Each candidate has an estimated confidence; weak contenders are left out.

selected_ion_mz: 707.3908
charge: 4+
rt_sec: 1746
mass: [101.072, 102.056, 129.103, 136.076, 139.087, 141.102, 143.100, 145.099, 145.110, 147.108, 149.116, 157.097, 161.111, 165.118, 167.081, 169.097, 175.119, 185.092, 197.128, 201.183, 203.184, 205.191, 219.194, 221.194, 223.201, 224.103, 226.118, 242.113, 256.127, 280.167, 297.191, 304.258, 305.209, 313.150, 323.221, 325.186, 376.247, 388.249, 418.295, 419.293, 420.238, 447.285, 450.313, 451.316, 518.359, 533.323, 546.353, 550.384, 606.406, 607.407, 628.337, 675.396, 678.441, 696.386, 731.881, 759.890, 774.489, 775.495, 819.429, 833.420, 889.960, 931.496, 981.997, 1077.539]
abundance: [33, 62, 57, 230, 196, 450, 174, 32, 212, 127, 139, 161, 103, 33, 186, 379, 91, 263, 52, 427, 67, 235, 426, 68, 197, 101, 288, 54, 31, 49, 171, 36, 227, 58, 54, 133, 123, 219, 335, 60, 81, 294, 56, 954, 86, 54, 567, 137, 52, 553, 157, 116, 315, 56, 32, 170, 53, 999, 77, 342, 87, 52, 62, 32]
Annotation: 451.316 (y1 +K[iTRAQ8plex]), 550.384 (y2 +V), 607.407 (y3 +G), 678.441 (y4 +A), 775.495 (y5 +P), 388.249 (y5^2), 418.295 (b1 +[iTRAQ8plex]-L), 546.353 (b2 +Q), 675.396 (b3 +E), 1077.539 (b7), 759.890 (b11^2), 833.420 (b12^2 +F), 889.960 (b13^2 +I), 981.997 (b15-H2O^2), 518.359 (a2), 129.103 (internal GV-CO), 141.102 (internal AP-CO), 157.097 (internal GV), 169.097 (internal AP), 226.118 (internal PAG), 325.186 (internal PAGV), 101.072 (imm(Q)), 102.056 (imm(E)), 305.209 (tag ion)
Peptide: [iTRAQ8plex]-LQESEADRVEGFITTAPAGVK[iTRAQ8plex] (almost certain)
Calculated mass: 2825.5384 Da | Precursor error: -1.5 ppm | Intensity explained: 58% | Cleavages seen: 12 of 20 | From protein: Translationally-controlled tumor protein homolog (A0A3Q1GIS5) | Organism: Acanthochromis polyacanthus | Neutral mass: 2825.534 Da | Residues the ladder does not order: S4-D7, R8-G11, T14-A16

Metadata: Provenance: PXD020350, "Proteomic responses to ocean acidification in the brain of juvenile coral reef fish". Taxonomy: Acanthochromis polyacanthus. Sample details: material: whole brain; time: juvenile, 5 weeks old; extract: protein, tryptic peptides, SCX fractionated; mixed channels: control and elevated CO2 (short-term, long-term, inter-generational) for sensitive and tolerant parental phenotypes. Peptides were produced with trypsin as the protease. Data acquired on Q Exactive HF.